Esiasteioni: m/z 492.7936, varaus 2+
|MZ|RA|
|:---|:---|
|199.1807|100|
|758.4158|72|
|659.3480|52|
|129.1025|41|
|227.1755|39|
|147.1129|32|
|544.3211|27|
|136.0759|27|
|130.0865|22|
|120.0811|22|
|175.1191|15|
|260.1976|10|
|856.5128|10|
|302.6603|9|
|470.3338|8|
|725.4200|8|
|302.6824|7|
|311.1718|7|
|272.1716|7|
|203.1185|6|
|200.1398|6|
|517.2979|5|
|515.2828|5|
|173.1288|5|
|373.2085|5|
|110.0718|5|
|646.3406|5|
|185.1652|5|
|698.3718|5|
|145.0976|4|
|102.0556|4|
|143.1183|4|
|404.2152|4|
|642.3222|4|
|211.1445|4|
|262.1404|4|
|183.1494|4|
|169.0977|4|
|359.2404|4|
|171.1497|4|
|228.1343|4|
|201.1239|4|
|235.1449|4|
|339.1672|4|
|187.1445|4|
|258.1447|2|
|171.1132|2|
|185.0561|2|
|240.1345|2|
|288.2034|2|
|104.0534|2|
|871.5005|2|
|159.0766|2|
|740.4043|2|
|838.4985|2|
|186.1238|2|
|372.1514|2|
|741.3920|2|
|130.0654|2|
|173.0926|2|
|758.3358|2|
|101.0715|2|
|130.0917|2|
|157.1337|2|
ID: LIVN(deam)GQAIR (firm, 98%)
Mods: deamidation on N4
Matched intensity: 49%
Bonds covered: 7 of 8
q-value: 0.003
Neutral mass: 983.573 Da
Residues whose order the peaks leave open: G5-Q6
Peak identities:
- 101.0715: imm. Q
- 175.1191: y_1
- 199.1807: a_2
- 227.1755: b_2
- 288.2034: y_2
- 359.2404: y_3
- 372.1514: int N(deam)GQA
- 544.3211: y_5
- 642.3222: y_6-NH3
- 659.3480: y_6
- 741.3920: y_7-NH3
- 758.4158: y_7
- 871.5005: y_8

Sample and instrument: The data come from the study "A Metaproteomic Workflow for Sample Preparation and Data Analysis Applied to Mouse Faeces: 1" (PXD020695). Digestion was done with trypsin. Fragmentation was carried out by HCD, with Q Exactive HF as the instrument.